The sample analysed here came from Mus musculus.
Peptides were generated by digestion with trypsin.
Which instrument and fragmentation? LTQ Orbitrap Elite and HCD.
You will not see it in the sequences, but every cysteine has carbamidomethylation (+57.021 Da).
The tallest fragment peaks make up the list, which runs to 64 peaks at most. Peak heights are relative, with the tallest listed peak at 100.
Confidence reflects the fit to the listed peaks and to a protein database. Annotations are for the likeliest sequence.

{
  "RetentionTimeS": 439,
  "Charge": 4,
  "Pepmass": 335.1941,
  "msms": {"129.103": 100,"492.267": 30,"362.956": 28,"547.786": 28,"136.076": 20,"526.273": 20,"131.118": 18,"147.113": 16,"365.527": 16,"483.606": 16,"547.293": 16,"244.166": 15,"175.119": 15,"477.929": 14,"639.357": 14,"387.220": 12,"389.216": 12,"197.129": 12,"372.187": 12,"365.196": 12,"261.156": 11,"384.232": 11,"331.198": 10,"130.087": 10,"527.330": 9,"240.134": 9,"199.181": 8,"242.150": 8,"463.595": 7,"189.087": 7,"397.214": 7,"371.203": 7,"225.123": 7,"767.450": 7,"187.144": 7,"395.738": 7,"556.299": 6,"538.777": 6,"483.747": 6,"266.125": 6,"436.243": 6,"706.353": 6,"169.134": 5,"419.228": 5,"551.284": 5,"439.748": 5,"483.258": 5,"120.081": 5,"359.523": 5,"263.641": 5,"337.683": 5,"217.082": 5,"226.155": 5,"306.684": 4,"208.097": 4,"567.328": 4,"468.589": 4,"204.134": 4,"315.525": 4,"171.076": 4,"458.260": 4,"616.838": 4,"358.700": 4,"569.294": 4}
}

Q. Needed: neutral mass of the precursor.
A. In daltons, 1336.747, from (m/z − 1.00728) × 4.

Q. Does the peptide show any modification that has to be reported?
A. No, there is none to report.

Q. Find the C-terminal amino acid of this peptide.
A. Lysine (K)

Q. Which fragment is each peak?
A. y1-H2O at 129.103, y1-NH3 at 130.087, y1 at 147.113, a2 at 199.181, y2 at 204.134, y3 at 261.156, y5^2 at 263.641, y10^3 at 371.203, y4-NH3 at 372.187, y7^2 at 384.232, y4 at 389.216, y8-H2O^2 at 439.748, internal-SEKI at 458.260, y9-H2O^2 at 483.258, y9^2 at 492.267, y5 at 526.273, y10-H2O^2 at 547.293, y10-NH3^2 at 547.786, y10^2 at 556.299, y6 at 639.357, y7 at 767.450

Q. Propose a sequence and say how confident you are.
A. ILQSEKIHQGGK [99%]